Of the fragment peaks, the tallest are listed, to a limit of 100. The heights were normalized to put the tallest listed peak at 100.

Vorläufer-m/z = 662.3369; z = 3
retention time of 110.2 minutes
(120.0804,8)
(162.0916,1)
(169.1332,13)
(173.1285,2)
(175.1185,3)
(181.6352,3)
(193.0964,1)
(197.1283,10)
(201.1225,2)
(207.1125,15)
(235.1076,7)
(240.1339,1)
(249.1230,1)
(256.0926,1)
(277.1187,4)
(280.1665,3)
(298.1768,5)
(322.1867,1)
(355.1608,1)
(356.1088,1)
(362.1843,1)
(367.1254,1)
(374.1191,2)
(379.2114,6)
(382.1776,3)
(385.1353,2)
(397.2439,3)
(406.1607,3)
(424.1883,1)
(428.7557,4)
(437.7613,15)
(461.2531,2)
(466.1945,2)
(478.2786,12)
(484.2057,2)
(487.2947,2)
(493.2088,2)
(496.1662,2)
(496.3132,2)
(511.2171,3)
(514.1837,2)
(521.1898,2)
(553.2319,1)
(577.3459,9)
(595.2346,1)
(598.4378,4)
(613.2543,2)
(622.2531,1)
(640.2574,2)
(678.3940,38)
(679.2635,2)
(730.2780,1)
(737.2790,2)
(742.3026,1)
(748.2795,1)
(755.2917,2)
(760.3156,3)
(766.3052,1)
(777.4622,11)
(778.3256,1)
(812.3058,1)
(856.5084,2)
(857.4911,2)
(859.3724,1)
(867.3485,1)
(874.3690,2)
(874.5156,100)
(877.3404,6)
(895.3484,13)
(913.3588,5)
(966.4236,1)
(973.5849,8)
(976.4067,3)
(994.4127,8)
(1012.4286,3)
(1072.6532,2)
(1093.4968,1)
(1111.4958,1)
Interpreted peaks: 175.1185 -> y1 +R, 322.1867 -> y2 +F, 379.2114 -> y3 +G, 478.2786 -> y4 +V, 577.3459 -> y5 +V, 678.3940 -> y6 +T, 777.4622 -> y7 +V, 874.5156 -> y8 +P, 437.7613 -> y8^2, 973.5849 -> y9 +V, 487.2947 -> y9^2, 1072.6532 -> y10 +V, 235.1076 -> b2 +SF, 382.1776 -> b3 +F, 511.2171 -> b4 +E, 640.2574 -> b5 +E, 755.2917 -> b6 +D, 812.3058 -> b7 +G, 913.3588 -> b8 +T, 1012.4286 -> b9 +V, 1111.4958 -> b10 +V, 362.1843 -> y3-NH3, 461.2531 -> y4-NH3, 856.5084 -> y8-H2O, 857.4911 -> y8-NH3, 428.7557 -> y8-H2O^2, 493.2088 -> b4-H2O, 622.2531 -> b5-H2O, 737.2790 -> b6-H2O, 895.3484 -> b8-H2O, 994.4127 -> b9-H2O, 1093.4968 -> b10-H2O, 207.1125 -> a2, 169.1332 -> internal-VP-CO, 173.1285 -> internal-TV-CO, 197.1283 -> internal-VP, 201.1225 -> internal-TV, 249.1230 -> internal-FE-CO, 277.1187 -> internal-FE, 280.1665 -> internal-PVT-H2O, 298.1768 -> internal-PVT, 356.1088 -> internal-EED-H2O, 374.1191 -> internal-EED, 397.2439 -> internal-TVVP, 406.1607 -> internal-FEE, 424.1883 -> internal-FFE, 496.3132 -> internal-PVTVV, 521.1898 -> internal-FEED, 553.2319 -> internal-FFEE, 120.0804 -> F immonium
Top hit: SFFEEDGTVVPVTVVGFR
Estimated probability: 0.99
Other contenders: n/a
PTMs: none | Molecular formula: C92H137N21O28 | Monoisotopic mass: 1983.9942 Da | Mass error: -2.7 ppm | Share of listed intensity explained: 87% | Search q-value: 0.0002 | Peptide ends: one end was not made by the enzyme | Order taken from the database: S1-F2

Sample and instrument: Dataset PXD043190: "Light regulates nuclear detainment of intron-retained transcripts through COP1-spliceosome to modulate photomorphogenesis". Derived from Arabidopsis thaliana. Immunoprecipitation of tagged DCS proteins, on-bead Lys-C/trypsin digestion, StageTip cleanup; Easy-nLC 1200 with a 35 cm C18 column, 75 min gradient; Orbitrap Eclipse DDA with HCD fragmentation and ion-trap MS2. Sample details: genotype: DCS2 overexpression (YFP tag); treatment: immunoprecipitation bait DCS2 (YFP tag). Digestion enzyme: trypsin. Precursors were fragmented using HCD.